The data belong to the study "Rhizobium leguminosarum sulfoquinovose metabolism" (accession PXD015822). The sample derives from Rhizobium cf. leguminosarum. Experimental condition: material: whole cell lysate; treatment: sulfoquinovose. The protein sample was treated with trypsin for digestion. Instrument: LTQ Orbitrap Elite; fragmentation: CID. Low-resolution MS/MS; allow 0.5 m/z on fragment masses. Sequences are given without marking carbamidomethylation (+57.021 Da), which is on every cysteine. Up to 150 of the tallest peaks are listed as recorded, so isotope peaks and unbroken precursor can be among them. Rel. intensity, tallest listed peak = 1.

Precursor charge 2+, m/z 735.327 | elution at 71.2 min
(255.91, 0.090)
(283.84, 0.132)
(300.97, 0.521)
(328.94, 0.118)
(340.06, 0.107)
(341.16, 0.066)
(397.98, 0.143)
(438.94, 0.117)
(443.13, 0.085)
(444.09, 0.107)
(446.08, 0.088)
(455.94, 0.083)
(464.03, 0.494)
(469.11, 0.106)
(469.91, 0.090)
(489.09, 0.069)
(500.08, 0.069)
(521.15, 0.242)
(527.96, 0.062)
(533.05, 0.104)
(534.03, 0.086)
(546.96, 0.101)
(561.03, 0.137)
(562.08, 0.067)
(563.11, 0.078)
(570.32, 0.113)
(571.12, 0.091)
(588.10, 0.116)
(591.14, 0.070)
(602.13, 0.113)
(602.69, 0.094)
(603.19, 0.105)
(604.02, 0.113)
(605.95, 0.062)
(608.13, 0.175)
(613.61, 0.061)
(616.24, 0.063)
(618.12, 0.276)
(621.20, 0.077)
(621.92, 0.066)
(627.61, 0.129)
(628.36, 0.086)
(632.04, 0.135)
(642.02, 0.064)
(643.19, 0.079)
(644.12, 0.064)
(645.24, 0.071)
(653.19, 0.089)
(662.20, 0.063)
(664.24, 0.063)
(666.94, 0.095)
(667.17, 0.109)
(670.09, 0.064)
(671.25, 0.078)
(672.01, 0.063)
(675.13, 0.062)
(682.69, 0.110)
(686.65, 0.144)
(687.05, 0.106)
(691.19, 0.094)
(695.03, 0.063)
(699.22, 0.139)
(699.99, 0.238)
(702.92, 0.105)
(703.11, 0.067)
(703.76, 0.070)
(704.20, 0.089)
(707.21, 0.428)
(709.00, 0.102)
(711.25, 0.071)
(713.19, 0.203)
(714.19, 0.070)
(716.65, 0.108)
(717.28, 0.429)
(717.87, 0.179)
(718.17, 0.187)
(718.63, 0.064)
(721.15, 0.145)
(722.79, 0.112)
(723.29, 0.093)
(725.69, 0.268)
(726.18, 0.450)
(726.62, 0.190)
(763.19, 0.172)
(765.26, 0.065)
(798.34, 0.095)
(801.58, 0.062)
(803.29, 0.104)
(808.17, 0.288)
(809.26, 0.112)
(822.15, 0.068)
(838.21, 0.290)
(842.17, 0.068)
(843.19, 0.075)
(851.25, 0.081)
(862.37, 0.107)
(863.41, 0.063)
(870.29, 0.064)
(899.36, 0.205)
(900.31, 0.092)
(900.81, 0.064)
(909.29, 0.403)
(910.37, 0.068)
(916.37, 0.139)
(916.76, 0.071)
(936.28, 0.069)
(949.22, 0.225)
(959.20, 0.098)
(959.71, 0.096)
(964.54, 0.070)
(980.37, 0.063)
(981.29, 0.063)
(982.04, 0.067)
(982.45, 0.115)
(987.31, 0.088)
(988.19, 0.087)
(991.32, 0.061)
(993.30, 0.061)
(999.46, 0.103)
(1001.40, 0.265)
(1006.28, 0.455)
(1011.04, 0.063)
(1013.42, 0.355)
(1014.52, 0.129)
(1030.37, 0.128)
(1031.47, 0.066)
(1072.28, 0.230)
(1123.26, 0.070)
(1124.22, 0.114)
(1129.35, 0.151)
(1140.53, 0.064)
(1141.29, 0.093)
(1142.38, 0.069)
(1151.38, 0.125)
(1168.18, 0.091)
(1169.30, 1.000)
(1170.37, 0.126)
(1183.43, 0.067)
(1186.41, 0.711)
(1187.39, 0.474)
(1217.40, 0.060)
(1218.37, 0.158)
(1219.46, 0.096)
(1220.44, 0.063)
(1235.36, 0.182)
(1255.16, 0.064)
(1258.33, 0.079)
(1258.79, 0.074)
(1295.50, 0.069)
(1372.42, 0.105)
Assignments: 300.97 = y3+ | 464.03 = y4+ | 521.15 = y5+ | 707.21 = y6+ | 838.21 = y7+ | 1001.40 = y8+ | 1072.28 = y9+ | 1235.36 = y10+ | 618.12 = y10++ | 397.98 = b3+ | 469.11 = b4+ | 632.04 = b5+ | 763.19 = b6+ | 949.22 = b7+ | 1006.28 = b8+ | 1169.30 = b9+ | 446.08 = y4-H2O+ | 1217.40 = y10-H2O+ | 1218.37 = y10-NH3+ | 1151.38 = b9-H2O+ | 604.02 = a5+ | 726.18 = precursor-H2O++ | 1170.37 = b9+ isotope | 1219.46 = y10-NH3+ isotope
Top hit: AYYAYMWGYPGK (prob. 90%)
Modified residues: none
Elemental formula: C73H92N14O17S
Explained intensity: 31%
Bond coverage: 8 of 11
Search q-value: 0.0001
Residues whose order the peaks leave open: A1-Y2, P10-K12